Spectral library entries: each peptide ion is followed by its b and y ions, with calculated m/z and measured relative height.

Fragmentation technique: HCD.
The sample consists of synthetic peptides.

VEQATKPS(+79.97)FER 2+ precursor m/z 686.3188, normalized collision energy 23
175.119	180	y1
229.118	260	b2
357.177	320	b3
428.214	280	b4
451.230	120	y3
529.262	529	b5
572.263	939	y9++
657.357	579	b6
715.281	999	y5
843.376	180	y6
944.424	360	y7
1015.461	420	y8
1143.519	130	y9

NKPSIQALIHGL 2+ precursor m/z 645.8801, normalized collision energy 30
189.123	20	y2
243.145	280	b2
326.182	320	y3
439.266	80	y4
524.811	300	y10++
540.314	20	b5
551.822	70	b10++
580.333	40	b11++
588.859	100	y11++
623.388	70	y6
668.373	20	b6
739.410	10	b7
751.446	50	y7
852.494	40	b8
864.530	40	y8
951.562	70	y9
965.578	90	b9
1048.615	999	y10

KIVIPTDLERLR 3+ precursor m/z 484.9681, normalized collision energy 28
175.119	20	y1
242.186	40	b2
341.255	20	b3
343.719	100	y5++
454.339	20	b4
500.283	330	y8++
556.825	210	y9++
606.359	999	y10++
662.901	589	y11++
767.466	10	b7
999.558	20	y8

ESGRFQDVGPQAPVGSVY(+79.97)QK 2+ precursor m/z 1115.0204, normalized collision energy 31
147.113	30	y1
430.204	30	b4
518.201	470	y3
617.269	60	y4
704.302	100	y5
705.331	140	b6
761.323	519	y6
820.358	539	b7
860.391	30	y7
919.427	350	b8
957.444	759	y8
976.448	200	b9
1006.983	100	y18++
1028.481	200	y9
1050.499	999	y19++
1201.560	210	b11
1253.593	110	y11
1272.597	639	b12
1310.614	250	y12
1409.682	160	y13
1468.718	240	b14
1525.739	50	b15
1612.771	40	b16
1711.840	110	b17

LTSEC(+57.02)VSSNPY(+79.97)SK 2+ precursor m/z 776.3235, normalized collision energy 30
147.113	20	y1
215.139	180	b2
234.145	70	y2
302.171	20	b3
431.214	60	b4
477.174	60	y3
561.220	80	y9++
574.227	909	y4
591.244	40	b5
669.258	30	y11++
688.270	210	y5
690.313	40	b6
719.781	20	y12++
775.302	270	y6
862.334	999	y7
961.403	360	y8
978.420	20	b9
1121.433	290	y9
1250.476	70	y10
1337.508	290	y11
1438.556	40	y12

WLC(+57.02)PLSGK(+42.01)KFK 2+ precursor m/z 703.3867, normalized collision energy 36
147.113	290	y1
300.171	330	b2
422.276	70	y3
460.201	250	b3
473.790	60	y8++
553.805	60	y9++
649.403	90	y5
736.435	380	y6
849.519	170	y7
946.572	999	y8
1106.603	340	y9

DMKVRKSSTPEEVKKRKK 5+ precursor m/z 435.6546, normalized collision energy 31
147.113	130	y1
247.075	20	b2
262.861	60	y6+++
275.208	40	y2
280.206	30	y4++
344.253	130	y5++
345.187	40	b9+++
377.538	90	b10+++
379.721	20	b6++
381.240	529	y9+++
393.787	230	y6++
420.552	30	b11+++
423.237	100	b7++
431.309	80	y3
458.309	440	y7++
466.753	50	b8++
517.277	400	b9++
522.830	470	y8++
559.404	160	y4
571.356	999	y9++
600.699	90	y15+++
630.324	70	b11++
687.499	110	y5
786.567	40	y6
915.610	30	y7

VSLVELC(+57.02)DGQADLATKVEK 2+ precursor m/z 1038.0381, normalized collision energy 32
147.113	204	y1
187.108	185	b2
276.155	314	y2
300.192	888	b3
375.224	444	y3
399.260	462	b4
503.319	370	y4
528.303	444	b5
580.320	37	y11++
604.366	574	y5
641.387	278	b6
675.404	481	y6
717.848	185	y13++
774.390	278	y14++
788.488	629	y7
838.912	296	y15++
888.446	407	y16++
903.515	426	y8
916.444	148	b8
944.988	314	y17++
974.552	555	y9
988.504	185	y18++
1159.632	999	y11
1274.659	666	y12
1287.589	55	b12
1434.689	888	y13
1547.773	351	y14
1676.816	240	y15

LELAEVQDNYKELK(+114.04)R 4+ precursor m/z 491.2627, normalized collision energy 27
175.119	50	y1
243.134	539	b2
356.218	190	b3
394.243	50	y5++
417.257	60	y2
427.255	180	b4
436.562	50	y9+++
469.584	70	y10+++
475.775	110	y6++
530.341	70	y3
532.796	230	y7++
536.278	20	y12+++
556.298	380	b5
573.972	50	y13+++
590.309	999	y8++
654.339	799	y9++
659.383	150	y4
703.873	360	y10++
768.394	280	y11++
787.478	50	y5
803.913	260	y12++
950.542	20	y6
1179.612	10	y8

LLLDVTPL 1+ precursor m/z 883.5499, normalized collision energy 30
227.175	779	b2
229.155	999	y2
330.202	480	y3
340.259	140	b3
455.286	679	b4
554.355	220	b5
655.403	290	b6
752.455	30	b7

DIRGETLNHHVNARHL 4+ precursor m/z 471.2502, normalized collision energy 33
132.102	478	y1
193.113	28	b3++
229.118	211	b2
248.653	56	y4++
269.161	253	y2
286.145	98	b5++
305.675	84	y5++
328.514	183	y8+++
336.669	98	b6++
355.209	183	y6++
366.529	127	y9+++
385.219	113	b3
391.863	42	b10+++
393.211	14	b7++
404.223	141	y10+++
423.738	830	y7++
425.262	98	y3
437.906	113	y11+++
442.241	127	b4
462.901	42	b12+++
492.268	746	y8++
496.299	239	y4
499.927	28	y13+++
518.762	98	b9++
538.613	183	b14+++
549.289	999	y9++
551.961	408	y14+++
571.283	549	b5
584.300	253	b15+++
587.292	169	b10++
589.656	84	y15+++
605.831	295	y10++
610.342	549	y5
636.826	28	b11++
656.355	155	y11++
672.331	661	b6
693.847	28	b12++
709.410	352	y6
729.366	14	b13++
785.415	127	b7
807.416	56	b14++
846.469	281	y7
899.458	113	b8
1036.517	84	b9

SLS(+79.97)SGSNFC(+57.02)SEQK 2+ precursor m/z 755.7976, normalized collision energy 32
147.113	300	y1
201.123	50	b2
275.171	330	y2
368.122	170	b3
404.214	150	y3
491.246	559	y4
651.277	709	y5
798.345	549	y6
912.388	400	y7
999.420	450	y8
1056.442	999	y9
1143.474	769	y10

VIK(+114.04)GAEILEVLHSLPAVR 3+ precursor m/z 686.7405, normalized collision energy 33
175.119	120	y1
213.160	210	b2
390.230	170	y7++
413.245	50	b7++
442.277	310	y4
446.772	60	y8++
455.298	280	b3
496.306	50	y9++
534.308	20	b9++
555.361	140	y5
560.827	70	y10++
583.356	40	b5
617.369	110	y11++
642.393	539	y6
673.911	100	y12++
712.399	80	b6
738.433	160	y13++
773.951	160	y14++
779.452	649	y7
802.462	999	y15++
825.483	70	b7
892.536	330	y8
923.531	629	y16++
938.567	30	b8
991.605	200	y9
1067.609	140	b9
1120.647	190	y10
1166.678	40	b10
1233.731	150	y11
1346.815	60	y12
1475.858	30	y13

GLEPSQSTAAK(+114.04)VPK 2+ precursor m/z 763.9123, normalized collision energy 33
147.113	120	y1
171.113	470	b2
244.166	999	y2
300.155	50	b3
343.234	210	y3
522.296	40	y9++
565.812	70	y10++
585.372	200	y4
614.338	889	y11++
656.409	320	y5
699.331	40	b7
727.446	290	y6
828.494	380	y7
915.526	619	y8
1043.584	180	y9
1130.616	340	y10
1227.669	500	y11
1283.659	40	b12